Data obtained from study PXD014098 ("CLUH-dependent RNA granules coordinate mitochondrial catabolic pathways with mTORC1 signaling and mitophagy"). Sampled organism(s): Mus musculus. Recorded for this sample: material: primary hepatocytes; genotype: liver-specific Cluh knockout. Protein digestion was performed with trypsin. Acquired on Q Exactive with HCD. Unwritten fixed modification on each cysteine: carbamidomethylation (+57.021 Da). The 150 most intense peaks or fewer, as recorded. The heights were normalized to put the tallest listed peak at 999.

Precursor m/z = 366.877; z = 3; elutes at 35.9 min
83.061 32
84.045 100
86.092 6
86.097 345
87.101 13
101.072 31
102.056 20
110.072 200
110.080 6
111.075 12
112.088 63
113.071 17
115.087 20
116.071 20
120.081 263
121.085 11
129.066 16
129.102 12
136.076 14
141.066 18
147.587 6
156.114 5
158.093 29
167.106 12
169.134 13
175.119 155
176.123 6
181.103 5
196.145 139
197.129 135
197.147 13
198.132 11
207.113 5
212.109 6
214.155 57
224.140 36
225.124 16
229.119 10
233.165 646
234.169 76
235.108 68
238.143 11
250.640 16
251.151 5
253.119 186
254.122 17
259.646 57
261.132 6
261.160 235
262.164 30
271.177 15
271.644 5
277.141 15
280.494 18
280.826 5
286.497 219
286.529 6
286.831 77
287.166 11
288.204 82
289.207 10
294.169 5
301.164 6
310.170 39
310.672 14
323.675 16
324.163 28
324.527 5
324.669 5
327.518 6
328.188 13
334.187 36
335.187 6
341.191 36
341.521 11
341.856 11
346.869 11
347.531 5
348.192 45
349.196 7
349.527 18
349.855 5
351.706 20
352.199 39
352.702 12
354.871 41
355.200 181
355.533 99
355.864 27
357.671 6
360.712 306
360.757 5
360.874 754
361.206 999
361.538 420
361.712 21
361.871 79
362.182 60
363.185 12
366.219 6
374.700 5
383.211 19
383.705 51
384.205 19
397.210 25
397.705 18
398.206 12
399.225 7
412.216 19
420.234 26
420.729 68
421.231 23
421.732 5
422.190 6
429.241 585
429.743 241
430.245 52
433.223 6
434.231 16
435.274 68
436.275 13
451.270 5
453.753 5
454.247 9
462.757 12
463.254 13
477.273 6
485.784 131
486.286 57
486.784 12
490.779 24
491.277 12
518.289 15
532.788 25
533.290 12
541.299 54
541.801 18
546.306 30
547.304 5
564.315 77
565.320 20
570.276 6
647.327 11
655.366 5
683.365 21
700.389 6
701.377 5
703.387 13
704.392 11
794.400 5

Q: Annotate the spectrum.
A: 175.12 (y1), 288.20 (y2), 435.27 (y3), 564.32 (y4), 360.71 (y5^2), 429.24 (y6^2), 286.50 (y6^3), 485.78 (y7^2), 462.76 (b7^2), 158.09 (y1-NH3), 271.18 (y2-NH3), 546.31 (y4-H2O), 703.39 (y5-NH3), 351.71 (y5-H2O^2), 352.20 (y5-NH3^2), 420.23 (y6-H2O^2), 420.73 (y6-NH3^2), 477.27 (y7-NH3^2), 224.14 (b2-H2O), 225.12 (b2-NH3), 362.18 (b3-NH3), 181.10 (b3-H2O^2), 518.29 (b4-NH3), 259.65 (b4-NH3^2), 647.33 (b5-NH3), 323.68 (b5-H2O^2), 794.40 (b6-NH3), 397.21 (b6-H2O^2), 397.71 (b6-NH3^2), 453.75 (b7-H2O^2), 454.25 (b7-NH3^2), 101.07 (a1), 214.16 (a2), 360.87 (parent-H2O^3), 361.21 (parent-NH3^3), 233.17 (internal FL-CO), 251.15 (internal LH), 261.16 (internal FL), 294.17 (internal HR), 433.22 (internal REF), 570.28 (internal HREF), 84.05 (immonium E-H2O), 86.10 (immonium L/I), 102.06 (immonium E), 110.07 (immonium H), 112.09 (immonium R-NH3), 120.08 (immonium F), 87.10 (immonium L/I 13C), 111.08 (immonium H 13C), 121.09 (immonium F 13C), 176.12 (y1 13C), 234.17 (internal FL-CO 13C), 262.16 (internal FL 13C), 286.83 (y6^3 13C), 287.17 (y6^3 13C2), 289.21 (y2 13C), 352.70 (y5-NH3^2 13C), 361.54 (parent-NH3^3 13C), 361.87 (parent-NH3^3 13C2), 363.19 (b3-NH3 13C), 398.21 (b6-NH3^2 13C), 421.23 (y6-NH3^2 13C), 421.73 (y6-NH3^2 13C2), 429.74 (y6^2 13C), 430.25 (y6^2 13C2), 436.28 (y3 13C), 486.29 (y7^2 13C), 486.78 (y7^2 13C2), 565.32 (y4 13C), 704.39 (y5-NH3 13C)

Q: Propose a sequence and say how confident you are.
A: QLHREFLR
Certainty: firm
Close rivals: none